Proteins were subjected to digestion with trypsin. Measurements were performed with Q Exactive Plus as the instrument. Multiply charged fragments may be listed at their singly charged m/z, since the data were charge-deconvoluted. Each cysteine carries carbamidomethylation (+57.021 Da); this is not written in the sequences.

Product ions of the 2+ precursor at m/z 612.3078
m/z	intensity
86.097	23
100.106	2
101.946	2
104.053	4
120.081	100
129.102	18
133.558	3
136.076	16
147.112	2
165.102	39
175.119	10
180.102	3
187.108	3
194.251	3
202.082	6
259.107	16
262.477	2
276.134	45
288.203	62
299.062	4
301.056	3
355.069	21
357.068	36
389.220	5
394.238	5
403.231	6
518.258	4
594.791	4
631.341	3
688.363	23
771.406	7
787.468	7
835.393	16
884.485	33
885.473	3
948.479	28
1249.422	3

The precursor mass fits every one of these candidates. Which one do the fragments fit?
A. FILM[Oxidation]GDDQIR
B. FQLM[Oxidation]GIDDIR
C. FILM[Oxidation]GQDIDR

B, i.e. FQLM[Oxidation]GIDDIR. A count of matched b and y ions gives 2 for A, 10 for B and 3 for C.

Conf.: 99%
Ions assigned: 175.119 y1+; 288.203 y2+; 403.231 y3+; 518.258 y4+; 631.341 y5+; 688.363 y6+; 835.393 y7+; 948.479 y8+; 276.134 b2+; 389.220 b3+; 884.485 y8-CH4SO+; 259.107 b2-NH3+; 86.097 imm. L/I; 104.053 imm. M; 120.081 imm. F